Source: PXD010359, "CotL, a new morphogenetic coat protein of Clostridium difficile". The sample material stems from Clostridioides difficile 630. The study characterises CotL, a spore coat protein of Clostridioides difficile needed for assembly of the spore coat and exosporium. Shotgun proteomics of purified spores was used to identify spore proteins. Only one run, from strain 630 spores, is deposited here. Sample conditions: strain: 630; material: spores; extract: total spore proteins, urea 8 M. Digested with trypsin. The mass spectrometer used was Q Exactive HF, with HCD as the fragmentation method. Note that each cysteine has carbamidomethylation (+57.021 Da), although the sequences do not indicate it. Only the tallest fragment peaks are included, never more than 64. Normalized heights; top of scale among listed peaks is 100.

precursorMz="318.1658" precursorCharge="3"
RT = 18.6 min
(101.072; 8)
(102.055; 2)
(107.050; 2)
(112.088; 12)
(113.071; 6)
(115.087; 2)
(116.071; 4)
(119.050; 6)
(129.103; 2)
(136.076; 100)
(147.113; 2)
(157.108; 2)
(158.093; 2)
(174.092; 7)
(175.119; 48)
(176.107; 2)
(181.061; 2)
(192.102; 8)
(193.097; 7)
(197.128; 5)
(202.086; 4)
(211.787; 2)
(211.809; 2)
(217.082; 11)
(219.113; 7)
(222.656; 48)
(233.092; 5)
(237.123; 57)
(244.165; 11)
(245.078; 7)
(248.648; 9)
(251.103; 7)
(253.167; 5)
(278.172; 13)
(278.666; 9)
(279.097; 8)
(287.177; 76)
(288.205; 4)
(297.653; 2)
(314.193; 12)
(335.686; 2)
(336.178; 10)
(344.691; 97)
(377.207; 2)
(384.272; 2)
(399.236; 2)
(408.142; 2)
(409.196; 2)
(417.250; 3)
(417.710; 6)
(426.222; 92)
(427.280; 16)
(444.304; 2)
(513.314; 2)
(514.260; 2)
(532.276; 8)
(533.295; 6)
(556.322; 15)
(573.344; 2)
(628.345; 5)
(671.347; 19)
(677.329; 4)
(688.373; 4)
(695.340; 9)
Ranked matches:
- TYDELRR (confidence 99%)
Modified residues: none; Chemical formula: C40H65N13O14; Precursor mass error: -1.9 ppm; Share of listed intensity explained: 81%; Bonds covered: 5 of 6; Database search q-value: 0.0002; From protein: Peroxiredoxin (cotE, Q18BV5); Location: 616-622; Organism: Clostridioides difficile; Residues whose order the peaks leave open: L5-R6
Interpreted peaks: 102.06 (imm E), 112.09 (imm R-NH3), 136.08 (imm Y), 157.11 (y1-H2O), 158.09 (y1-NH3), 175.12 (y1), 217.08 (int(DE-CO)), 222.66 (y3^2), 237.12 (a2), 245.08 (int(DE)), 251.10 (int(YD-CO)), 278.17 (y4-H2O^2), 278.67 (y4-NH3^2), 279.10 (int(YD)), 287.18 (y4^2), 314.19 (y2-NH3), 335.69 (y5-H2O^2), 336.18 (y5-NH3^2), 344.69 (y5^2), 399.24 (int(ELR)), 408.14 (int(YDE)), 417.71 (y6-NH3^2), 426.22 (y6^2), 427.28 (y3-NH3), 444.30 (y3), 514.26 (int(DELR)), 556.32 (y4-NH3), 573.34 (y4), 671.35 (y5-NH3), 688.37 (y5)